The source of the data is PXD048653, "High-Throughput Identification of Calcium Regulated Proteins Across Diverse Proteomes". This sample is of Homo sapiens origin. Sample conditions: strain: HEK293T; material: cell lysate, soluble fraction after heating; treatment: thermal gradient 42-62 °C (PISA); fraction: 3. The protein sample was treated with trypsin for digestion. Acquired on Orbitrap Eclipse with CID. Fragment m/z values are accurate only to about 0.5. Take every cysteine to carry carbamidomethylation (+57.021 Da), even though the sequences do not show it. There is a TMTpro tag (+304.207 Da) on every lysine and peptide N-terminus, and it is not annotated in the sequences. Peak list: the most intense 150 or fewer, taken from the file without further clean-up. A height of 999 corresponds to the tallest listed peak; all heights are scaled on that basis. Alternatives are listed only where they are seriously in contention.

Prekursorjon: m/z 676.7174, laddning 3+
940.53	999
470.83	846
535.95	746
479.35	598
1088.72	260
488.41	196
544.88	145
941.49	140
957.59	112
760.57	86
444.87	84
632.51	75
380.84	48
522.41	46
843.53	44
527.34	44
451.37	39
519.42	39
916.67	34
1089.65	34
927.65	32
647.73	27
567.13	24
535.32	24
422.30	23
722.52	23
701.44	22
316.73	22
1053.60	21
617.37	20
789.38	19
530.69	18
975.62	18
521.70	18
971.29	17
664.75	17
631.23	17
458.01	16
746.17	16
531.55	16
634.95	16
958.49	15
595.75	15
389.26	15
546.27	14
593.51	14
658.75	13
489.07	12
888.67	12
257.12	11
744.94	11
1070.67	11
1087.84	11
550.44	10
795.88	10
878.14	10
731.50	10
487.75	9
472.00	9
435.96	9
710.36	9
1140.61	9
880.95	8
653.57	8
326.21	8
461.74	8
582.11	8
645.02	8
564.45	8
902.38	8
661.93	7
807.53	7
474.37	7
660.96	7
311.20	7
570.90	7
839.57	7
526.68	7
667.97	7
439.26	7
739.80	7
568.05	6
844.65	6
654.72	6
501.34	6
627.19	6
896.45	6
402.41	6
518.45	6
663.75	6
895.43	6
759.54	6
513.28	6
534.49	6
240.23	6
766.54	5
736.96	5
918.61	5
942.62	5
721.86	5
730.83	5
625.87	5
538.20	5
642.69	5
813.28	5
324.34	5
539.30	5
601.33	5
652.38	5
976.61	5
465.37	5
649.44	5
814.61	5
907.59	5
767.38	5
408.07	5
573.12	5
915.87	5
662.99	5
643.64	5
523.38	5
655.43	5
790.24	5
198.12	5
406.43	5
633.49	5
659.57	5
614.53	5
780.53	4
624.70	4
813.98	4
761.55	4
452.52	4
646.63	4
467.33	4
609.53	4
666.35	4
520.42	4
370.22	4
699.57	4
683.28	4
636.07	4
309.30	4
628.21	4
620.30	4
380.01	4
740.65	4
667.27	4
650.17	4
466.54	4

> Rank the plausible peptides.
TLLQQSLPPESQQVR
ID confidence: 99%

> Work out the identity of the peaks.
y5 (617.37); y7 (843.53); y7++ (422.30); y8 (940.53); y8++ (470.83); y9 (1053.60); y9++ (527.34); b2 (519.42); b3 (632.51); b4 (760.57); b4++ (380.84); b5++ (444.87); b6++ (488.41); b7 (1088.72); b7++ (544.88); b14++ (927.65); b6-H2O (957.59); b7-H2O++ (535.95); b2 13C (520.42); b3 13C (633.49); b4 13C (761.55); y7 13C (844.65); y8 13C (941.49); b6-H2O 13C (958.49); b7 13C (1089.65)

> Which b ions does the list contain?
b2, b3, b4, b5, b6, b7 and b14.